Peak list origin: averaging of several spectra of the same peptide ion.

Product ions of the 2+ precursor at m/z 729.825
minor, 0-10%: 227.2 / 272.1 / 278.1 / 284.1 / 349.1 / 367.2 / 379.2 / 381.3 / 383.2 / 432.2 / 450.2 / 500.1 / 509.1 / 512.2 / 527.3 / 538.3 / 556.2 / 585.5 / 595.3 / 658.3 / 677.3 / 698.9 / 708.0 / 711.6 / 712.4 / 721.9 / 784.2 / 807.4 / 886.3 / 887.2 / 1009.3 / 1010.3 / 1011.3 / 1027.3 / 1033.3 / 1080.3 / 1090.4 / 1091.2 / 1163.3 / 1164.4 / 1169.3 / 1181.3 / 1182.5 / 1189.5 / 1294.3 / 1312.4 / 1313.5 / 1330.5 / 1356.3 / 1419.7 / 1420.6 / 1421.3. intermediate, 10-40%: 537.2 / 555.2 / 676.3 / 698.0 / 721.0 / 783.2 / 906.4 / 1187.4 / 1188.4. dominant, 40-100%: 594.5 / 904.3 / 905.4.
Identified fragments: 278.1 = y2; 379.2 = y3; 450.2 = y4; 676.3 = y6; 807.4 = y7; 904.3 = y8; 1090.4 = y10; 1187.4 = y11; 594.5 = y11^2+; 272.1 = b2; 555.2 = b5; 783.2 = b7; 1009.3 = b9; 1080.3 = b10; 1181.3 = b11; 1312.4 = b12; 432.2 = y4-H2O; 886.3 = y8-H2O; 537.2 = b5-H2O; 527.3 = a5; 721.0 = precursor-H2O^2+; 538.3 = b5-H2O M+1; 556.2 = b5 M+1; 677.3 = y6 M+1; 784.2 = b7 M+1; 887.2 = y8-H2O M+1; 905.4 = y8 M+1; 1010.3 = b9 M+1; 1182.5 = b11 M+1; 1188.4 = y11 M+1; 1313.5 = b12 M+1
Top hit: C(pyrocam)KPGEPMPEATMK
Confidence: 0.99
Competing matches: none
Theoretical neutral mass: 1457.6353 Da
Source protein: Guanosine-inosine kinase (gsk, P0AEW6)

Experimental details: The sample was obtained from Escherichia coli. For these spectra the fragmentation method was CID. Fragments were measured at unit resolution, so match them within 0.5 m/z.